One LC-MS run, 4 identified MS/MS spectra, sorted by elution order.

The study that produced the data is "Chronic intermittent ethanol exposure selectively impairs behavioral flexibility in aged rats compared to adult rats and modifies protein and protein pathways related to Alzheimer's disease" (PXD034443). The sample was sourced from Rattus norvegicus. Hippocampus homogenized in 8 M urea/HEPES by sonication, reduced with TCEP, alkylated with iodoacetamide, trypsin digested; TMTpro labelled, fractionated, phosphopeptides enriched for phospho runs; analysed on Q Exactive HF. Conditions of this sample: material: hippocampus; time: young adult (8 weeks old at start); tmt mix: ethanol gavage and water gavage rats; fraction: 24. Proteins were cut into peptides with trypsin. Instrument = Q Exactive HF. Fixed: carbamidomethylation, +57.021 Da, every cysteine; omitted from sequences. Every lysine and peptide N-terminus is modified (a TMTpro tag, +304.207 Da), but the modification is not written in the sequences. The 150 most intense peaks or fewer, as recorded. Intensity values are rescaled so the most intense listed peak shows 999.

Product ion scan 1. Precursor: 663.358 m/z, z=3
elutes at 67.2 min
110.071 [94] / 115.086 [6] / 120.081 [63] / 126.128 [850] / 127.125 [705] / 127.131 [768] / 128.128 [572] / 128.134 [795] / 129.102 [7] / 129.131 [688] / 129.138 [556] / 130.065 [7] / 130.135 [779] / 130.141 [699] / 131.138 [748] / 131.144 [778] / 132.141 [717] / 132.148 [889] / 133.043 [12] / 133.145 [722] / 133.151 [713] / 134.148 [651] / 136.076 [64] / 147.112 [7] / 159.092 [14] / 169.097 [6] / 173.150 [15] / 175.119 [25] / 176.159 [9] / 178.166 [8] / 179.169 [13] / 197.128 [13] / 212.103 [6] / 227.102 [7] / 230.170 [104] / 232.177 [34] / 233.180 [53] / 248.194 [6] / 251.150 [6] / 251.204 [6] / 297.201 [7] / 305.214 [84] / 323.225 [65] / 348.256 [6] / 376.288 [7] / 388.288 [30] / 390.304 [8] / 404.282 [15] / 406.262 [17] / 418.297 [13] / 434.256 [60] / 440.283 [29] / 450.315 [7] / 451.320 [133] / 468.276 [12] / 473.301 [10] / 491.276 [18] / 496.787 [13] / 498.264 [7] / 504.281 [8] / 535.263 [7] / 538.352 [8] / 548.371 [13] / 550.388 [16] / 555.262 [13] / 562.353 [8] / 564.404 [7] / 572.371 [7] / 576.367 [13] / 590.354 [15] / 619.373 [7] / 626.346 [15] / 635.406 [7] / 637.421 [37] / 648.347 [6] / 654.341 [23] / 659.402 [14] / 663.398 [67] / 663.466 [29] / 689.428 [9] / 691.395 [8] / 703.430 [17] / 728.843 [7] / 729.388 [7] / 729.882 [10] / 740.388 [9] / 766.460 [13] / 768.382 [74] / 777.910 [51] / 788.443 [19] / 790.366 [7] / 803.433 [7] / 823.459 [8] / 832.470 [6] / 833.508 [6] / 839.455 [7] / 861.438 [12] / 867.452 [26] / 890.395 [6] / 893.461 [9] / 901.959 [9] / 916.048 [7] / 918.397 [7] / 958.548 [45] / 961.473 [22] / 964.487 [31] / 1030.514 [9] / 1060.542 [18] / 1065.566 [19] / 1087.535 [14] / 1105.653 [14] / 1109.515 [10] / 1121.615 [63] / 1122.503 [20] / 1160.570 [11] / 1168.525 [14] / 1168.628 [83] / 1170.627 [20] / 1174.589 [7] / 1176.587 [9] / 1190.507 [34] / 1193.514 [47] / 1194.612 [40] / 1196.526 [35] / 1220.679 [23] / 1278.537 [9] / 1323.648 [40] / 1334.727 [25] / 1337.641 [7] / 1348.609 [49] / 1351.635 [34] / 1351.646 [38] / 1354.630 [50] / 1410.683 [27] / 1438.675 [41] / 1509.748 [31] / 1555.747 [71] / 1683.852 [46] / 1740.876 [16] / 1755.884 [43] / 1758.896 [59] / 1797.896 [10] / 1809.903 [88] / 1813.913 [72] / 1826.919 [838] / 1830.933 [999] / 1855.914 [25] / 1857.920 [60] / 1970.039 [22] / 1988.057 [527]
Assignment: EGYNVYGIESVK with a sodium ion in place of a proton (+21.982 Da) (unlocalised) (prob. 90%)
Protein: Glutamate receptor 2 (Gria2, P19491)
Organism: Rattus norvegicus
Matched peaks: 126.13 [reporter], 127.13 [reporter], 127.13 [reporter], 128.13 [reporter], 128.13 [reporter], 129.13 [reporter], 129.14 [reporter], 130.14 [reporter], 130.14 [reporter], 131.14 [reporter], 131.14 [reporter], 132.14 [reporter], 132.15 [reporter], 133.15 [reporter], 133.15 [reporter], 134.15 [reporter], 136.08 [imm. Y], 305.21 [whole tag], 406.26 [a(1)], 434.26 [b(1)], 451.32 [y(1)], 491.28 [b(2)], 550.39 [y(2)], 626.35 [a(3)], 637.42 [y(3)], 654.34 [b(3)], 740.39 [y(10)-H2O++], 768.38 [b(4)], 777.91 [y(11)++], 788.44 [y(4)], 839.46 [a(5)], 867.45 [b(5)], 958.55 [y(6)], 1030.51 [b(6)], 1087.54 [b(7)], 1121.62 [y(7)], 1220.68 [y(8)], 1323.65 [a(9)], 1334.73 [y(9)], 1351.65 [b(9)], 1410.68 [a(10)], 1438.68 [b(10)], 1988.06 [prec]

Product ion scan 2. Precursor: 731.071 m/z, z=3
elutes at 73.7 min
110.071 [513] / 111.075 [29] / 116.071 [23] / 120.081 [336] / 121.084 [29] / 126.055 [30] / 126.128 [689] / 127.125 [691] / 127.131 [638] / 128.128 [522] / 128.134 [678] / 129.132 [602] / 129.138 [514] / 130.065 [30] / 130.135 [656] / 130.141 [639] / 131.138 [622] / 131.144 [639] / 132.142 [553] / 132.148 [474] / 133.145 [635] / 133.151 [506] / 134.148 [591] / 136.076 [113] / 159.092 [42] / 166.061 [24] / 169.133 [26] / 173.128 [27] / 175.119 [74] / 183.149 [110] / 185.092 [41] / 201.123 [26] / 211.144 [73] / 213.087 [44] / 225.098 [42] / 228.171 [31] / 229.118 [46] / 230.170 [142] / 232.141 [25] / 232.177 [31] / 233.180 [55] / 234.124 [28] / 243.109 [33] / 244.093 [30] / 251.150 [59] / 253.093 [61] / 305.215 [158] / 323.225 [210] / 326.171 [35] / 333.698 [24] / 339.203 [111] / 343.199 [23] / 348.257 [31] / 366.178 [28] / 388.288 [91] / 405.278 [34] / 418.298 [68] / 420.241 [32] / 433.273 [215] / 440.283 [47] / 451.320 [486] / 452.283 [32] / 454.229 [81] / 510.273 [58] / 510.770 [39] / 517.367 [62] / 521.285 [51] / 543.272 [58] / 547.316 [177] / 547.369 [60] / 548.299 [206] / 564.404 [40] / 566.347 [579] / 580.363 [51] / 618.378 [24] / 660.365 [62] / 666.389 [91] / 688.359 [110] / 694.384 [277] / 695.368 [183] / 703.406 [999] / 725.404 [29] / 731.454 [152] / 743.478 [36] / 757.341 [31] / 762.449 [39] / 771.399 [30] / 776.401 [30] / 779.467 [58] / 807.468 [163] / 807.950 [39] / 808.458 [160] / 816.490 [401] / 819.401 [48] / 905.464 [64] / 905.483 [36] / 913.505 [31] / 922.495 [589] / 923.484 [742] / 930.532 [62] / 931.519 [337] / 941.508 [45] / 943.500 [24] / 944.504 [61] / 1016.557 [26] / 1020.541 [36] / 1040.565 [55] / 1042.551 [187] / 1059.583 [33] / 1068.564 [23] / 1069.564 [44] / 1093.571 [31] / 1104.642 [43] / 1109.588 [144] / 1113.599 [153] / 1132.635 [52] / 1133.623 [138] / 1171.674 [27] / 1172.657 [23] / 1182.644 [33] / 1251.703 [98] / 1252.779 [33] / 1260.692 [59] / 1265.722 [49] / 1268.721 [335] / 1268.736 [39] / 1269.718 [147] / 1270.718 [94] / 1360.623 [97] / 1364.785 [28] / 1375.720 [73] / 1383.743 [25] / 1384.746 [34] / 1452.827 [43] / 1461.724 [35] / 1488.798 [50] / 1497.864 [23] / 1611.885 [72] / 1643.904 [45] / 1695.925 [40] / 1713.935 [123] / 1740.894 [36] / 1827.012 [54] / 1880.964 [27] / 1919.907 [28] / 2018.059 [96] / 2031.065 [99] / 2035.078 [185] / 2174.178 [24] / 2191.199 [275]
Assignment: QNFIDPLQN(deam)LHDK (prob. 99%)
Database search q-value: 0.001
Protein: Endophilin-A1 (Sh3gl2, O35179)
Organism: Rattus norvegicus
Order not shown by the fragments: none
Matched peaks: 110.07 [imm. H], 111.08 [imm. H 13C], 120.08 [imm. F], 121.08 [imm. F 13C], 126.13 [reporter], 127.13 [reporter], 127.13 [reporter], 128.13 [reporter], 128.13 [reporter], 129.13 [reporter], 129.14 [reporter], 130.14 [reporter], 130.14 [reporter], 131.14 [reporter], 131.14 [reporter], 132.14 [reporter], 132.15 [reporter], 133.15 [reporter], 133.15 [reporter], 134.15 [reporter], 183.15 [internal PL-CO], 185.09 [internal DP-CO], 201.12 [internal ID-CO], 211.14 [internal PL], 213.09 [internal DP], 225.10 [internal HD-CO], 229.12 [internal ID], 244.09 [internal QN(deam)], 251.15 [internal LH], 253.09 [internal HD], 305.22 [whole tag], 326.17 [internal IDP], 339.20 [internal PLQ], 343.20 [y(3)-H2O++], 366.18 [internal N(deam)LH], 405.28 [a(1)], 433.27 [b(1)], 451.32 [y(1)], 454.23 [internal DPLQ], 521.29 [y(6)-H2O++], 547.32 [b(2)], 566.35 [y(2)], 666.39 [a(3)], 694.38 [b(3)], 703.41 [y(3)], 807.47 [b(4)], 816.49 [y(4)], 905.46 [b(5)-NH3], 913.51 [y(5)-H2O], 922.50 [b(5)], 931.52 [y(5)], 1042.55 [y(6)-NH3], 1059.58 [y(6)], 1104.64 [a(7)], 1132.64 [b(7)], 1172.66 [y(7)], 1251.70 [y(8)-H2O], 1260.69 [b(8)], 1375.72 [b(9)], 1384.75 [y(9)], 1488.80 [b(10)], 1740.89 [b(12)], 2191.20 [prec]

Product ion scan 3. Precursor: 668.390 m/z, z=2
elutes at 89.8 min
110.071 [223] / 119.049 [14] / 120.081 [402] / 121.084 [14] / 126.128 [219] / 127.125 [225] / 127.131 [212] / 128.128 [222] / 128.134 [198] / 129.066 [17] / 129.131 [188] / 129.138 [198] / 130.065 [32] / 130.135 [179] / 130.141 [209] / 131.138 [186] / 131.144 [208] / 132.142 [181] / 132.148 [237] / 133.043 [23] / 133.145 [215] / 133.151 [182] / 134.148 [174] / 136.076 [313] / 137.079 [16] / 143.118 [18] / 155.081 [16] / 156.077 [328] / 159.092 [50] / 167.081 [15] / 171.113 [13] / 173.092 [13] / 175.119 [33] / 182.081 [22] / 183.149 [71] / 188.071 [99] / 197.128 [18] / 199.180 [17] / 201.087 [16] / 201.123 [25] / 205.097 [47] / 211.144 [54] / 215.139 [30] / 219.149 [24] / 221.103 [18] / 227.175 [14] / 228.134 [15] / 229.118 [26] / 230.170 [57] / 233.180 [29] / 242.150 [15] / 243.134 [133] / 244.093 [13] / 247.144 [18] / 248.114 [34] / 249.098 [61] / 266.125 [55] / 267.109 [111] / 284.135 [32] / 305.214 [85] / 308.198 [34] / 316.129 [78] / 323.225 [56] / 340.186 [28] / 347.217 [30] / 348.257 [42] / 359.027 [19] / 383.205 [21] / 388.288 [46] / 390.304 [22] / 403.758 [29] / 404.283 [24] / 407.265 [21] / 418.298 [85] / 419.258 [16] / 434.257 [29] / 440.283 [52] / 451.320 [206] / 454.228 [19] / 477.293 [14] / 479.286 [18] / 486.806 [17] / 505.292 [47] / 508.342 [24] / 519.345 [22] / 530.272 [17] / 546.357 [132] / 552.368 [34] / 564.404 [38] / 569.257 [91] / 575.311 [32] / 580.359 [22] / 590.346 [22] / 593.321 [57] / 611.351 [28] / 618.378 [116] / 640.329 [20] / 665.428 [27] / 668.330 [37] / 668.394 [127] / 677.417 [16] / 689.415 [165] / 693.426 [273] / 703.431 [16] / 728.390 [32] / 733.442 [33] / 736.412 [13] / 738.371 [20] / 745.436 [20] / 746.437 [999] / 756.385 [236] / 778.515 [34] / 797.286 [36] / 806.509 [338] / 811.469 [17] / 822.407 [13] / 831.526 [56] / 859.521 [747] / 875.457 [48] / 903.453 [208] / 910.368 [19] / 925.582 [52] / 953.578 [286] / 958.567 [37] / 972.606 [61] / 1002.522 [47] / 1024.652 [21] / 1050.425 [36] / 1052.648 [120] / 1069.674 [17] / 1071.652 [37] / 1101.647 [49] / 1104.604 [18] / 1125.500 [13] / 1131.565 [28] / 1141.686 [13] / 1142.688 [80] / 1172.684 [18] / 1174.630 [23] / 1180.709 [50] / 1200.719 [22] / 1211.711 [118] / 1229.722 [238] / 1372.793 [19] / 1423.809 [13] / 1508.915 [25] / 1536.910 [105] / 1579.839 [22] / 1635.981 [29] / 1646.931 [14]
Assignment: LQFLFVQH (prob. 99%)
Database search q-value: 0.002
Protein: RCG59981 (Elfn2, A6HSL8)
Organism: Rattus norvegicus
Order not shown by the fragments: none
Matched peaks: 110.07 [imm. H], 120.08 [imm. F], 121.08 [imm. F 13C], 126.13 [reporter], 127.13 [reporter], 127.13 [reporter], 128.13 [reporter], 128.13 [reporter], 129.13 [reporter], 129.14 [reporter], 130.14 [reporter], 130.14 [reporter], 131.14 [reporter], 131.14 [reporter], 132.14 [reporter], 132.15 [reporter], 133.15 [reporter], 133.15 [reporter], 134.15 [reporter], 156.08 [y(1)], 266.13 [y(2)-H2O], 267.11 [y(2)-NH3], 284.14 [y(2)], 305.21 [whole tag], 383.21 [y(3)], 390.30 [a(1)], 418.30 [b(1)], 530.27 [y(4)], 546.36 [b(2)], 665.43 [a(3)], 668.39 [prec++], 693.43 [b(3)], 778.52 [a(4)], 806.51 [b(4)], 925.58 [a(5)], 953.58 [b(5)], 1024.65 [a(6)], 1052.65 [b(6)], 1180.71 [b(7)]

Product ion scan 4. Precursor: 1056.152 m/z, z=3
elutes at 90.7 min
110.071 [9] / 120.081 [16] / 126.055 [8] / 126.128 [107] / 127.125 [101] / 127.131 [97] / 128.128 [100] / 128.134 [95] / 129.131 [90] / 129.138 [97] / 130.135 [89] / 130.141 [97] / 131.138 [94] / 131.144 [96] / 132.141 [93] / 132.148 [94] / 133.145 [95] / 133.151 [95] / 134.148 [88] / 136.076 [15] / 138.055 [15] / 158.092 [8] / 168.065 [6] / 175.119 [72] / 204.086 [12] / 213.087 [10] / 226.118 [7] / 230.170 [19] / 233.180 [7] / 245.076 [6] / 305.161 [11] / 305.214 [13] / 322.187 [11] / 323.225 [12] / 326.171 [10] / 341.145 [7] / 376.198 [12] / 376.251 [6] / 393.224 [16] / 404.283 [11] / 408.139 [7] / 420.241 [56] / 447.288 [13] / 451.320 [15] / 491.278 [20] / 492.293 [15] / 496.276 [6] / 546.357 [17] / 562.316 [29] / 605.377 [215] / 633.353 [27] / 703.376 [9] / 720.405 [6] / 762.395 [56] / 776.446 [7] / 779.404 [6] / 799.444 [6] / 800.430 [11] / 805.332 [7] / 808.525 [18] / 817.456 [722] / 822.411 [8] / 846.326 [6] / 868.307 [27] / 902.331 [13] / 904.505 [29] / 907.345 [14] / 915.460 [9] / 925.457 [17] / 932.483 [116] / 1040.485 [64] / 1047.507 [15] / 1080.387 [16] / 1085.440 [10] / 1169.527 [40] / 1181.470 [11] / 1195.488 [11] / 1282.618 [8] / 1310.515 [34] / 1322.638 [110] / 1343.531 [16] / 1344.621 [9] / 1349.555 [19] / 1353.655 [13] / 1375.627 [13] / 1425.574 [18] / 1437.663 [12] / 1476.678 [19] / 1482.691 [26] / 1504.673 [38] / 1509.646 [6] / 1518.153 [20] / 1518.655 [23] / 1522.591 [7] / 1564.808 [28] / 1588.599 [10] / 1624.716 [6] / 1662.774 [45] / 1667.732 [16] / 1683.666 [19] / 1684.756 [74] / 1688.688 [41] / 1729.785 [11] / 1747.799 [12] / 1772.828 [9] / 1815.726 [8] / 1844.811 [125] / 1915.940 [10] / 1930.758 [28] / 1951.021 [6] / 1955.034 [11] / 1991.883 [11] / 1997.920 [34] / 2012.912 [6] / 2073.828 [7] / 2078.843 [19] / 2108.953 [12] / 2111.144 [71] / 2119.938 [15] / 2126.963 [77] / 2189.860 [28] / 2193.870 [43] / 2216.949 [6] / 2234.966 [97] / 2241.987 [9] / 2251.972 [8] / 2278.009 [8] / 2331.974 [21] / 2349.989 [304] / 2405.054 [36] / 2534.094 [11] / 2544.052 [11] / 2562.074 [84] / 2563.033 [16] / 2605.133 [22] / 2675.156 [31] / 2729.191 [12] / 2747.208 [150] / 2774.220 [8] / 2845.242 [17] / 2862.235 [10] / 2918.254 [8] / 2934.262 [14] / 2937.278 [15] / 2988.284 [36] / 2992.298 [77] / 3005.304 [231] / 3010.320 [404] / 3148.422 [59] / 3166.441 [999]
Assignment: DAAAEYDELAEPQDFQDDPDIVAFR with a sodium ion in place of a proton (+21.982 Da) (unlocalised) (prob. 90%)
Protein: Dynactin subunit 4 (Dctn4, Q9QUR2)
Organism: Rattus norvegicus
Matched peaks: 120.08 [imm. F], 126.13 [reporter], 127.13 [reporter], 127.13 [reporter], 128.13 [reporter], 128.13 [reporter], 129.13 [reporter], 129.14 [reporter], 130.14 [reporter], 130.14 [reporter], 131.14 [reporter], 131.14 [reporter], 132.14 [reporter], 132.15 [reporter], 133.15 [reporter], 133.15 [reporter], 134.15 [reporter], 136.08 [imm. Y], 158.09 [y(1)-NH3], 175.12 [y(1)], 213.09 [internal DP], 226.12 [internal PQ], 245.08 [internal DE], 305.16 [y(2)-NH3], 305.21 [whole tag], 322.19 [y(2)], 326.17 [internal PDI], 341.15 [internal PQD], 376.20 [y(3)-NH3], 393.22 [y(3)], 408.14 [internal EYD], 420.24 [b(1)], 491.28 [b(2)], 492.29 [y(4)], 496.28 [internal PDIVA], 562.32 [b(3)], 605.38 [y(5)], 633.35 [b(4)], 703.38 [y(6)-NH3], 720.41 [y(6)], 762.40 [b(5)], 799.44 [y(7)-H2O], 800.43 [y(7)-NH3], 817.46 [y(7)], 915.46 [y(8)-NH3], 925.46 [b(6)], 932.48 [y(8)], 1040.49 [b(7)], 1047.51 [y(9)], 1169.53 [b(8)], 1282.62 [b(9)], 1322.64 [y(11)], 1353.66 [b(10)], 1437.66 [y(12)], 1476.68 [a(11)], 1504.67 [b(11)], 1662.77 [y(14)], 1729.79 [b(13)], 1844.81 [b(14)], 1991.88 [b(15)], 1997.92 [y(17)], 2108.95 [y(18)-H2O], 2119.94 [b(16)], 2126.96 [y(18)], 2216.95 [b(17)-H2O], 2234.97 [b(17)], 2241.99 [y(19)], 2331.97 [b(18)-H2O], 2349.99 [b(18)], 2405.05 [y(20)], 2534.09 [y(21)], 2544.05 [b(20)-H2O], 2562.07 [b(20)], 2605.13 [y(22)], 2675.16 [b(21)], 2729.19 [y(24)-H2O], 2747.21 [y(24)], 2774.22 [b(22)], 2845.24 [b(23)], 3166.44 [prec]